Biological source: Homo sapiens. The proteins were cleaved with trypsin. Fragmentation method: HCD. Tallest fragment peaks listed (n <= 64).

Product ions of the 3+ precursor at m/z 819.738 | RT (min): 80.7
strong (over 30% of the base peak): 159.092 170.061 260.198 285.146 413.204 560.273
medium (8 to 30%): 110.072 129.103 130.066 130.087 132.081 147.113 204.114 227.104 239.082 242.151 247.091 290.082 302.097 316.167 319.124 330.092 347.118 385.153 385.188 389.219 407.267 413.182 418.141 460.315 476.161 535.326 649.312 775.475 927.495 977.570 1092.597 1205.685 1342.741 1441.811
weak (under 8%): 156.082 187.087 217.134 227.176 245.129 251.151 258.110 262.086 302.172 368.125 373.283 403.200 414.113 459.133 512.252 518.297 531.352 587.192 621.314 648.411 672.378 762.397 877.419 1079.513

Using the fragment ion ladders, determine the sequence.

For the precursor at m/z 819.738 in charge state 3+, the neutral mass is 2456.192 Da.

The y ions, taken from the C-terminus, build up from water plus a proton (19.018):
y1 147.113: +128.095 = K
y2 260.198: +113.085 = L/I
y3 373.283: +113.085 = L/I
y4 460.315: +87.032 = S
y5 531.352: +71.037 = A
y7 775.475: +244.123 = a gap that may be F + P, or L/I + M (this step gives no order)
y9 977.570: +202.095 = a gap that may be A + M, or T + T (this step gives no order)
y10 1092.597: +115.027 = D
y11 1205.685: +113.088 = L/I
y12 1342.741: +137.056 = H
y13 1441.811: +99.070 = V
Gap from the last y ion to MH+: 1015.39 = a gap that this step does not resolve

In the b series, reading runs from the N-terminus and begins at a proton (1.007):
b2 347.118: +346.111 = a gap that may be C(+57.02) + W (this step gives no order)
b3 476.161: +129.043 = E

b 476.161 plus y 1441.811 differs from the neutral mass plus two protons by 540.23 = a gap that this step does not resolve

Combined: [346.111]E[540.23]VHLD[202.095][244.123]ASLLK. These steps give only the mass of each gap. Mass does not tell L from I, so L stands for either.

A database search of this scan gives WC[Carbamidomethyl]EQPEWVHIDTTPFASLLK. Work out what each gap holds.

346.111 Da is WC[Carbamidomethyl], whose residues add up to 346.110.
540.23 Da is QPEW, whose residues add up to 540.233.
202.095 Da is TT, whose residues add up to 202.095.
244.123 Da is PF, whose residues add up to 244.121.
Its calculated mass is 2456.183 Da, and the precursor gives 2456.192.

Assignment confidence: almost certain, 99%
Fragment ions:
110.072 imm(H)
129.103 y1-H2O
130.087 y1-NH3
147.113 y1
159.092 imm(W)
217.134 internal PF-CO
227.104 internal PE
227.176 internal LL
245.129 internal PF
251.151 internal HI
258.110 internal EQ
260.198 y2
262.086 internal C[Carbamidomethyl]E-CO
290.082 internal C[Carbamidomethyl]E
316.167 internal PFA
319.124 a2
347.118 b2
373.283 y3
403.200 internal PFAS
413.182 internal PEW
418.141 internal C[Carbamidomethyl]EQ
460.315 y4
476.161 b3
512.252 internal PEWV
531.352 y5
587.192 b4-NH3
649.312 internal PEWVH
762.397 internal PEWVHI
775.475 y7
927.495 y16++
977.570 y9
1092.597 y10
1205.685 y11
1342.741 y12
1441.811 y13